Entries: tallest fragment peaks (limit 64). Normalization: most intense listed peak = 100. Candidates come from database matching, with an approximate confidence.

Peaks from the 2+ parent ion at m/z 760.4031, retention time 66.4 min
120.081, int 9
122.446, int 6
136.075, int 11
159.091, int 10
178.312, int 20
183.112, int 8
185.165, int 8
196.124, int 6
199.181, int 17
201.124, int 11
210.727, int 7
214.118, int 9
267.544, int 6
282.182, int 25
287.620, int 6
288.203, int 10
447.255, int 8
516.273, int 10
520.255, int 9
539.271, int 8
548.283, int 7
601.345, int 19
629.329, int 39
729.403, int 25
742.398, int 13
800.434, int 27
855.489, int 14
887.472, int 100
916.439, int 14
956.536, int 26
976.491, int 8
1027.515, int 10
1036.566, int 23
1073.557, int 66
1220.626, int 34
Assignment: ISVFWSAQGQQLR
Estimated confidence: almost certain
Formula: C69H106N20O19; Theoretical neutral mass: 1518.7943 Da; Explained intensity: 59%; Backbone bonds with an ion: 9 of 12
Identified fragments: imm(F) at 120.081, imm(W) at 159.091, b2-H2O at 183.112, b2 at 201.124, b3-H2O at 282.182, y2 at 288.203, b4 at 447.255, internal-SVFW at 520.255, y5 at 601.345, y6 at 729.403, y7 at 800.434, y8 at 887.472, b9 at 976.491, y9 at 1073.557, y10 at 1220.626

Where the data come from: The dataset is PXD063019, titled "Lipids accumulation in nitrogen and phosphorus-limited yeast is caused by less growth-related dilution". Species in the dataset: Yarrowia lipolytica and Rhodotorula toruloides. Sample conditions: strain: IFO0880; material: cells; method: label-free data-dependent acquisition, Orbitrap Fusion Lumos. Peptides were produced with trypsin as the protease. The data were collected using HCD fragmentation.